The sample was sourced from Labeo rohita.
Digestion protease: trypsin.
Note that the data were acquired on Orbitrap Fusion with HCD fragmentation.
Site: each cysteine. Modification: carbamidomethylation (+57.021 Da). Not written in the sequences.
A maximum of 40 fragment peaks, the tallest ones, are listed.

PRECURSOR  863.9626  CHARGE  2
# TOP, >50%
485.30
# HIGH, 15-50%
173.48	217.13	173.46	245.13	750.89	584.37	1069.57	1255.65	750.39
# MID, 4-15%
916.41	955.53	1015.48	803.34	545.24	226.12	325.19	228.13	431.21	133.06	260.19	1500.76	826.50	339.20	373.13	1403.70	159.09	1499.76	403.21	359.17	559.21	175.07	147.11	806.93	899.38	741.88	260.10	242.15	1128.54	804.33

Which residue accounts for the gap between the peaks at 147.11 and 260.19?
Taking the difference yields 113.08, in agreement with leucine or isoleucine (L/I), residue mass 113.08.

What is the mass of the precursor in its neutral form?
In daltons, 1725.911, from (m/z − 1.00728) × 2.

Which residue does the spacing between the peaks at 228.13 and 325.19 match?
A difference of 97.06 is observed; it matches proline (P), residue mass 97.05.

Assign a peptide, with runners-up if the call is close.
(+43.01)-ALPFWNEEIVPQIK
Confidence: fairly high

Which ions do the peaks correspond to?
485.30	y4
217.13	internal PF-CO
245.13	internal PF
750.89	y12++ isotope
584.37	y5
1069.57	y9
1255.65	y10
750.39	y12++
955.53	y8
545.24	internal PFWN
226.12	internal PQ
325.19	b3
228.13	b2
431.21	internal PFW
260.19	y2
1500.76	y12 isotope
826.50	y7
339.20	internal PQI
373.13	internal NEE
159.09	immonium W
1499.76	y12
559.21	internal WNEE
147.11	y1
806.93	y13++
741.88	y12-NH3++

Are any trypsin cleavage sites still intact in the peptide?
It has none.

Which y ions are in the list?
y1, y2, y4, y5, y7, y8, y9, y10, y12 and y13.

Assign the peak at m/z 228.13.
Ion: b2. m/z: 228.13. Corresponds to the first 2 residues (AL), charge 1+.